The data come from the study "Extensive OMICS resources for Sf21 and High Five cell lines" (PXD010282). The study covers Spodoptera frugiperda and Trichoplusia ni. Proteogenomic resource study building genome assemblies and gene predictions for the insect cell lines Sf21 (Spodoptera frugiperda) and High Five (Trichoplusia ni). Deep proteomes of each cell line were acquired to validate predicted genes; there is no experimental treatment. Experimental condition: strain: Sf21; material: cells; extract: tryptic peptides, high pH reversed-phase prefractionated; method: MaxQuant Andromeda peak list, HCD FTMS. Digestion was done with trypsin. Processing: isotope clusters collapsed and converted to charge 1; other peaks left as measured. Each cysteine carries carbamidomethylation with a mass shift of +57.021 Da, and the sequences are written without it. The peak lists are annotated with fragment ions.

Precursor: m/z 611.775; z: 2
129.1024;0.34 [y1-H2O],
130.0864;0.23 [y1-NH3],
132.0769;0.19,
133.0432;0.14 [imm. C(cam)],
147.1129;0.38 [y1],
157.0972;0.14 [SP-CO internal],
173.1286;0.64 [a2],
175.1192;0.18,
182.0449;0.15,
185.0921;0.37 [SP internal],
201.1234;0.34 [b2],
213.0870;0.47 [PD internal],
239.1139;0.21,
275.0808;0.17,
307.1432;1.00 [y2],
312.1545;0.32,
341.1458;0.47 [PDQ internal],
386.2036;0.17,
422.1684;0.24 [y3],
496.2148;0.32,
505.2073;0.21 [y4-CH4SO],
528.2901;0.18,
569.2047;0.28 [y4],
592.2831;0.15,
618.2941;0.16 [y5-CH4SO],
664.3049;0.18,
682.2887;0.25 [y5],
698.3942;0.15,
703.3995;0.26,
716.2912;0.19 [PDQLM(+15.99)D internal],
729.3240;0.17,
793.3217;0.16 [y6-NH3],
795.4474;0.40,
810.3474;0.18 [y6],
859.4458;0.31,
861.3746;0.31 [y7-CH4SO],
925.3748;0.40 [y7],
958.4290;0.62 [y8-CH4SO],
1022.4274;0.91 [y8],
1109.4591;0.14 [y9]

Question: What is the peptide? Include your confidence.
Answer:
1. ISPDQLM(+15.99)DCK: high, 99%

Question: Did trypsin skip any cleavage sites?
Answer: No, none.